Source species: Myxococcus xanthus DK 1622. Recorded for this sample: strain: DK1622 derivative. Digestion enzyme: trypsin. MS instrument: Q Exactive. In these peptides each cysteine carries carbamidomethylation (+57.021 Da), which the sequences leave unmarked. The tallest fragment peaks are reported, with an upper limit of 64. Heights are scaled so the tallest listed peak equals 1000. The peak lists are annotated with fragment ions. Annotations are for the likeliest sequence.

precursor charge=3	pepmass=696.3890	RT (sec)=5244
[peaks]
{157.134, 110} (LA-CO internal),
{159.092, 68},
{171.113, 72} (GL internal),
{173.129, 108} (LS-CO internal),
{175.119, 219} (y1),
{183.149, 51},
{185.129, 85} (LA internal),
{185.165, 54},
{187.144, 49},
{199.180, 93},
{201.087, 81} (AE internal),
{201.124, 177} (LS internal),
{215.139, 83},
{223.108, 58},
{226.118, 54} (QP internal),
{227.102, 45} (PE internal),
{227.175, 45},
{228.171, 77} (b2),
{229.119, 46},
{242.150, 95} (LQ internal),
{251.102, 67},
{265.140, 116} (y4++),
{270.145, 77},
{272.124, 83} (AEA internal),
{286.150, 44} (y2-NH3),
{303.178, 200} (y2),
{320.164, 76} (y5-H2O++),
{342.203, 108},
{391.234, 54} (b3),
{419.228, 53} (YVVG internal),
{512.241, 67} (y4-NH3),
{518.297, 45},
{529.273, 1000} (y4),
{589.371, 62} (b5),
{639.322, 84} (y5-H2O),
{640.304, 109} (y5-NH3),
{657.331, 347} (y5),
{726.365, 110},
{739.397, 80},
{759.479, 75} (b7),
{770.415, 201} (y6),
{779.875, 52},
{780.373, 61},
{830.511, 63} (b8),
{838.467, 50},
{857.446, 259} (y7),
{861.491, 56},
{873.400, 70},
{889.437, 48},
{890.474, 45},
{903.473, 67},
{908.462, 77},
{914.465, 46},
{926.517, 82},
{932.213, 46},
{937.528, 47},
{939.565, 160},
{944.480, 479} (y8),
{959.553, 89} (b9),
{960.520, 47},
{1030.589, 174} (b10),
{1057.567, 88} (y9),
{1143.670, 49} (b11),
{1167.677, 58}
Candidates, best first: {"VKYVVGLAEALSSLQPEQR": "99%"}
PTMs: none
Elemental formula: C93H155N25O29
Precursor error: +1.4 ppm
Explained intensity: 71%
Bond coverage: 14 of 18
Protein: WD domain G-beta repeat/PBS lyase HEAT-like repeat protein (MXAN_0142, Q1DFZ8)
Protein's organism: Myxococcus xanthus
Stretches of unproven order: V1-K2, G6-L7, P16-E17